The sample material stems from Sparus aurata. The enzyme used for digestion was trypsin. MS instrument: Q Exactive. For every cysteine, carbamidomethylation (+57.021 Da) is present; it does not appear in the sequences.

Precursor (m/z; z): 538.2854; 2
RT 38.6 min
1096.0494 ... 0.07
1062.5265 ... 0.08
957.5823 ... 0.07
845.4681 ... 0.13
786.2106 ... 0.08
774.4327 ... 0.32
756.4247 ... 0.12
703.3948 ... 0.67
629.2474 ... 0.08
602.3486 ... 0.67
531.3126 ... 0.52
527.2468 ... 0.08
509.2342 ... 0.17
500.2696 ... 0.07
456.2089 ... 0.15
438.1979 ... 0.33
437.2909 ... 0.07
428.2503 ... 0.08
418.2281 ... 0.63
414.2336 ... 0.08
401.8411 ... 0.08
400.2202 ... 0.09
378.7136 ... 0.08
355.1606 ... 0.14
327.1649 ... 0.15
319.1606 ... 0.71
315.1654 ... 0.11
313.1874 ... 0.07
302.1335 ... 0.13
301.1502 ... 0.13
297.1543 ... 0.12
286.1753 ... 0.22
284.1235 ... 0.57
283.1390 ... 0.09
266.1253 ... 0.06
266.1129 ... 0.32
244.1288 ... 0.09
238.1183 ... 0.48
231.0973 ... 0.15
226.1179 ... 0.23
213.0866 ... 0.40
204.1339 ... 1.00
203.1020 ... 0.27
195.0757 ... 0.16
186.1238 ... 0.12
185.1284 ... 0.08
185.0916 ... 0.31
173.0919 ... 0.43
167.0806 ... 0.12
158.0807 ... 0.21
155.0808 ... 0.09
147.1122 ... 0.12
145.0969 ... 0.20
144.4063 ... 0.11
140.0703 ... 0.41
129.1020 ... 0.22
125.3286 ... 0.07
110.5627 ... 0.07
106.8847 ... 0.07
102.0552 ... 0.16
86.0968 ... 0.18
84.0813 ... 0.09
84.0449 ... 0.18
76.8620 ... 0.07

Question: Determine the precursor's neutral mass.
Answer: In daltons, 1074.556, from (m/z − 1.00728) × 2.

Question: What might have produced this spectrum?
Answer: ETAATALVDGK
Estimated probability: 99%
Lower-ranked matches: none close

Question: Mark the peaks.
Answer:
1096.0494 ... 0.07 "?"
1062.5265 ... 0.08 "?"
957.5823 ... 0.07 "?"
845.4681 ... 0.13 "y9"
786.2106 ... 0.08 "?"
774.4327 ... 0.32 "y8"
756.4247 ... 0.12 "y8-H2O"
703.3948 ... 0.67 "y7"
629.2474 ... 0.08 "?"
602.3486 ... 0.67 "y6"
531.3126 ... 0.52 "y5"
527.2468 ... 0.08 "b6-H2O"
509.2342 ... 0.17 "?"
500.2696 ... 0.07 "?"
456.2089 ... 0.15 "b5-H2O"
438.1979 ... 0.33 "?"
437.2909 ... 0.07 "?"
428.2503 ... 0.08 "?"
418.2281 ... 0.63 "y4"
414.2336 ... 0.08 "y9-H2O²⁺"
401.8411 ... 0.08 "?"
400.2202 ... 0.09 "y4-H2O"
378.7136 ... 0.08 "y8-H2O²⁺"
355.1606 ... 0.14 "b4-H2O"
327.1649 ... 0.15 "?"
319.1606 ... 0.71 "y3"
315.1654 ... 0.11 "AATA internal"
313.1874 ... 0.07 "?"
302.1335 ... 0.13 "b3"
301.1502 ... 0.13 "y3-H2O"
297.1543 ... 0.12 "?"
286.1753 ... 0.22 "TAL internal"
284.1235 ... 0.57 "b3-H2O"
283.1390 ... 0.09 "?"
266.1253 ... 0.06 "?"
266.1129 ... 0.32 "?"
244.1288 ... 0.09 "TAA internal"
238.1183 ... 0.48 "?"
231.0973 ... 0.15 "b2"
226.1179 ... 0.23 "TAA-H2O internal"
213.0866 ... 0.40 "b2-H2O"
204.1339 ... 1.00 "y2"
203.1020 ... 0.27 "a2"
195.0757 ... 0.16 "?"
186.1238 ... 0.12 "y2-H2O"
185.1284 ... 0.08 "AL internal"
185.0916 ... 0.31 "?"
173.0919 ... 0.43 "TA internal"
167.0806 ... 0.12 "?"
158.0807 ... 0.21 "?"
155.0808 ... 0.09 "TA-H2O internal"
147.1122 ... 0.12 "y1"
145.0969 ... 0.20 "TA-CO internal"
144.4063 ... 0.11 "?"
140.0703 ... 0.41 "?"
129.1020 ... 0.22 "y1-H2O"
125.3286 ... 0.07 "?"
110.5627 ... 0.07 "?"
106.8847 ... 0.07 "?"
102.0552 ... 0.16 "a1"
86.0968 ... 0.18 "L/I immonium"
84.0813 ... 0.09 "K-NH3 immonium"
84.0449 ... 0.18 "E-H2O immonium"
76.8620 ... 0.07 "?"

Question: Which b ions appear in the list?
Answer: b2 and b3.

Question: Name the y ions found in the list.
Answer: y1, y2, y3, y4, y5, y6, y7, y8 and y9.

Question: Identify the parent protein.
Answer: Uncharacterized oxidoreductase YjmC-like (LOC115587339, A0A671UD72), residues 75 to 85.

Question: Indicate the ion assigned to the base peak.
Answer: m/z: 204.1339 | Ion: y2 | Description: the last 2 residues (GK), charge 1+